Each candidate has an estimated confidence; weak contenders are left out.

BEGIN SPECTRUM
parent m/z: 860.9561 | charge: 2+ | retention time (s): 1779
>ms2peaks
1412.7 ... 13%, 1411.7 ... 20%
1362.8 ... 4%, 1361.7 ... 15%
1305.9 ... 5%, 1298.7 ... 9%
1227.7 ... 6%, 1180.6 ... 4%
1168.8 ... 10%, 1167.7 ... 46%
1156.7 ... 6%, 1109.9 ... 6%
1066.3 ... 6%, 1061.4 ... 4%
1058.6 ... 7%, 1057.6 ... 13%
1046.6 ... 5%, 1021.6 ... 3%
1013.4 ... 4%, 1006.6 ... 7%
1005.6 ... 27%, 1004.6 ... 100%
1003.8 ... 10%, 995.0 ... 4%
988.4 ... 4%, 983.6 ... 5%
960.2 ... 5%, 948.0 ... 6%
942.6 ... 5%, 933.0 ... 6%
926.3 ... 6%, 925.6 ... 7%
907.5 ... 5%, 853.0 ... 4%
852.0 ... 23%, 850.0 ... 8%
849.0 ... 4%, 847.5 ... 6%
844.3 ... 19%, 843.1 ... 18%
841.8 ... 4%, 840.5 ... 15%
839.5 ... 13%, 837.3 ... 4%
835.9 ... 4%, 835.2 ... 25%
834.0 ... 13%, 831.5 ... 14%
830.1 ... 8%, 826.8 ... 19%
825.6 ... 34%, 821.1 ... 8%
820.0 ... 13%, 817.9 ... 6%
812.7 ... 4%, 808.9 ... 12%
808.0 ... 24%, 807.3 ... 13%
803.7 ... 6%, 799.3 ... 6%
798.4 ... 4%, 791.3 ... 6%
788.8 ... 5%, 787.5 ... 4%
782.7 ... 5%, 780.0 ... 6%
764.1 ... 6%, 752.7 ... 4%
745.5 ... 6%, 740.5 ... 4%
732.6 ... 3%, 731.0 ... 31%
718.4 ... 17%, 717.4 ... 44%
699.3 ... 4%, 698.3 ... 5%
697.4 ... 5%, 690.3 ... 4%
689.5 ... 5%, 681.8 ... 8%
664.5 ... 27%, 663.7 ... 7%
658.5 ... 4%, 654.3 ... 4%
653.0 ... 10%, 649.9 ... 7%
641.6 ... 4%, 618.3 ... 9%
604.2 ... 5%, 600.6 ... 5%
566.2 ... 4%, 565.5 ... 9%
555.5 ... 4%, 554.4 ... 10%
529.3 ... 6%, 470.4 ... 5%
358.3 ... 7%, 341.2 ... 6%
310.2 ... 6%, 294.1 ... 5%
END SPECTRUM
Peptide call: FLVGHYPQDVAALYK
Reliability: 99%
Runners-up: none
Formula: C83H121N19O21
Calculated mass: 1719.8984 Da
Precursor mass error: -0.5 ppm
Explained intensity: 46%
Cleavages seen: 13 of 14
Peak assignments:
310.2	y2
554.4	b5
555.5	b5 isotope
565.5	y5
653.0	y11++
664.5	y6
689.5	a6
717.4	b6
718.4	b6 isotope
731.0	y13++
787.5	y14++
852.0	prec-H2O++
907.5	y8
942.6	b8
1004.6	y9
1005.6	y9 isotope
1057.6	b9
1058.6	b9 isotope
1156.7	b10
1167.7	y10
1168.8	y10 isotope
1227.7	b11
1298.7	b12
1361.7	y12
1362.8	y12 isotope
1411.7	b13
1412.7	b13 isotope

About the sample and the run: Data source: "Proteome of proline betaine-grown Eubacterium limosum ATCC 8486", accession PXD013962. Sample from Eubacterium limosum. Digested with trypsin. The instrument used was Orbitrap Fusion. Fragment m/z values are accurate only to about 0.5.